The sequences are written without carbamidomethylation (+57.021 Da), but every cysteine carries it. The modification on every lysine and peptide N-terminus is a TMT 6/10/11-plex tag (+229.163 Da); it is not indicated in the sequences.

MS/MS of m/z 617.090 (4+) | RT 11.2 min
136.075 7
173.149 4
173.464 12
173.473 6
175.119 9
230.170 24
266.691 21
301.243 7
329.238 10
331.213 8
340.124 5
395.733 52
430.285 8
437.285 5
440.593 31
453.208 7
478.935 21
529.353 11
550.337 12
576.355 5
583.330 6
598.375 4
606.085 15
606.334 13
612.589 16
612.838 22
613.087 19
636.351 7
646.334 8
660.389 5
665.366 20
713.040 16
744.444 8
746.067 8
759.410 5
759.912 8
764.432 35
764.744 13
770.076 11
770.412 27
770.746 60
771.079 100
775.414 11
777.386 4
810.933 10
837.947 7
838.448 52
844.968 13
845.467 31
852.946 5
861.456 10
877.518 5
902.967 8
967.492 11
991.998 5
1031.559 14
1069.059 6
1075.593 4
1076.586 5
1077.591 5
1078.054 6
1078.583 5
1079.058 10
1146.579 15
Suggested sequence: VTVSQTADDKGDEEKR
ID confidence: very strong
Mods: only the fixed ones; Elemental formula: C95[13C]12H180N25[15N]3O37; Monoisotopic mass: 2464.3378 Da; Share of listed intensity explained: 48%; Backbone bonds with an ion: 12 of 15; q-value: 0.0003; Protein's organism: Chaetomium thermophilum; Residues whose order the peaks leave open: S4-Q5, K10-D12
Peak assignments: 175.119 y1, 230.170 cleaved tag, 266.691 y2++, 301.243 a1, 329.238 b1, 331.213 y3++, 395.733 y4++, 430.285 b2, 440.593 y7+++, 478.935 y8+++, 529.353 b3, 598.375 b4-H2O, 612.589 p-H2O++++, 612.838 p-NH3++++, 613.087 p-NH3++++ 13C, 646.334 y13+++, 660.389 y7++, 713.040 y15+++, 744.444 b5, 775.414 y9++, 810.933 y10++, 838.448 b12++, 852.946 y11-NH3++, 861.456 y11++, 902.967 b13++, 967.492 b14++, 1031.559 b8, 1069.059 y15++, 1146.579 b9

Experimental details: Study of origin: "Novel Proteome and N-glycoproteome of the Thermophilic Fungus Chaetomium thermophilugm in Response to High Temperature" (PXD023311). Source organism: Thermochaetoides thermophila. Digest: trypsin. Instrument = Q Exactive Plus; fragmentation = HCD.